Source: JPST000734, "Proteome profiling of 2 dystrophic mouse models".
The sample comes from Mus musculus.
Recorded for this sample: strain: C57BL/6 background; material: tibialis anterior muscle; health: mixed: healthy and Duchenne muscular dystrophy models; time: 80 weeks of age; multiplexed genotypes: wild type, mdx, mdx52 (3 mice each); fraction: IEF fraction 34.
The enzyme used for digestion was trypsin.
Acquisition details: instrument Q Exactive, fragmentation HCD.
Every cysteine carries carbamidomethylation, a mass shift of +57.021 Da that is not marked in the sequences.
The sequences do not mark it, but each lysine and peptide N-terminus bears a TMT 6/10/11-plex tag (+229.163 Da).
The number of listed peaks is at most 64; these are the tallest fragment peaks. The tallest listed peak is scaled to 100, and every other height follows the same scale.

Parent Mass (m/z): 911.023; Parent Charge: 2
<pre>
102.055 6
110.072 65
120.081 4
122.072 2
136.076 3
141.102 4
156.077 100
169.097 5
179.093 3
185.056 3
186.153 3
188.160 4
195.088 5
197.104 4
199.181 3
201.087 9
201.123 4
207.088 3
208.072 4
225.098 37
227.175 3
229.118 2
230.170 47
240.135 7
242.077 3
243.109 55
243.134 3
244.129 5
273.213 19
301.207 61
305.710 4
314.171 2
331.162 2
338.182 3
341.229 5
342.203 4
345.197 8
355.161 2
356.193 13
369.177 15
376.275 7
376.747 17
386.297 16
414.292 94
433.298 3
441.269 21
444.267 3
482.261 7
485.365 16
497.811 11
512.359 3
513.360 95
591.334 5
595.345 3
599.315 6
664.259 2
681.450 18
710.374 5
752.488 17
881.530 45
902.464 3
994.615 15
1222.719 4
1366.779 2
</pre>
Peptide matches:
#1 ALVPAAELLDSGVISH, 99%
Formula: C79[13C]4H138N19[15N]O25
Matched intensity: 85%
Bonds covered: 12 of 15
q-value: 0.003
Protein match: Plectin (Plec, Q9QXS1)
Location: 3123-3138
Organism: Mus musculus
Neutral mass: 1820.031 Da
Stretches of unproven order: P4-A5, L9-D10, S11-G12
Matched peaks: 156.077: y1 | 513.360: b3 | 414.292: b2 | 110.072: H immonium | 301.207: b1 | 243.109: y2 | 230.170: whole tag | 881.530: b7 | 225.098: y2-H2O | 273.213: a1 | 681.450: b5 | 752.488: b6 | 386.297: a2 | 485.365: a3 | 994.615: b8 | 369.177: PAAE internal | 356.193: y3 | 201.087: AE internal | 240.135: PAA internal | 482.261: PAAEL internal | 102.055: E immonium | 599.315: y6 | 169.097: PA internal | 244.129: SGV internal | 201.123: IS internal | 342.203: LLD internal | 1222.719: b10 | 141.102: PA-CO internal | 243.134: EL internal | 338.182: y3-H2O | 227.175: LL internal | 199.181: LL-CO internal | 595.345: PAAELL internal | 1366.779: b12 | 314.171: AEL internal | 229.118: LD internal